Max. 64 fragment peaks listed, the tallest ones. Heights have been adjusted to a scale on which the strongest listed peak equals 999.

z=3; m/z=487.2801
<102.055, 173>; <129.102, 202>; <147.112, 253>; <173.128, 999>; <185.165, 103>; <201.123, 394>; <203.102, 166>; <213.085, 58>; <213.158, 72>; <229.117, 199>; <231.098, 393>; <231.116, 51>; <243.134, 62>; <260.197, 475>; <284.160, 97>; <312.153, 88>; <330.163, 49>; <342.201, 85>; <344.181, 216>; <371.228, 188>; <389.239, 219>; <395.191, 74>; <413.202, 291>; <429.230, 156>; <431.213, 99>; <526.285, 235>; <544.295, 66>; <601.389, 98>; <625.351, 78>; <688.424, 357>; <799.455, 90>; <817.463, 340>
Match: SLTELVESIVEIK (confidence 0.99)
PTMs: none; Calculated monoisotopic mass: 1458.8181 Da; Bonds covered: 9 of 12; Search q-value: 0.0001; From protein: Multimerin-1 (Mmrn1, B2RPV6); Location: 944-956; Species: Mus musculus
Marked peaks:
<102.055, 173> imm E; <129.102, 202> y1-H2O; <147.112, 253> y1; <173.128, 999> a2; <185.165, 103> internal LV-CO; <201.123, 394> b2; <203.102, 166> internal TE-CO; <213.085, 58> internal TE-H2O; <213.158, 72> internal LV; <229.117, 199> internal VE; <231.098, 393> internal TE; <231.116, 51> unassigned; <243.134, 62> internal EL; <260.197, 475> y2; <284.160, 97> b3-H2O; <312.153, 88> internal ESI-H2O; <330.163, 49> internal ESI; <342.201, 85> internal ELV; <344.181, 216> internal LTE; <371.228, 188> y3-H2O; <389.239, 219> y3; <395.191, 74> unassigned; <413.202, 291> b4-H2O; <429.230, 156> internal LVES; <431.213, 99> b4; <526.285, 235> b5-H2O; <544.295, 66> b5; <601.389, 98> y5; <625.351, 78> b6-H2O; <688.424, 357> y6; <799.455, 90> y7-H2O; <817.463, 340> y7

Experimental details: Species sampled: Mus musculus. Sample conditions: material: inferior vena cava tissue; time: postoperative day 7. Digest: trypsin. Instrument used: Q Exactive HF.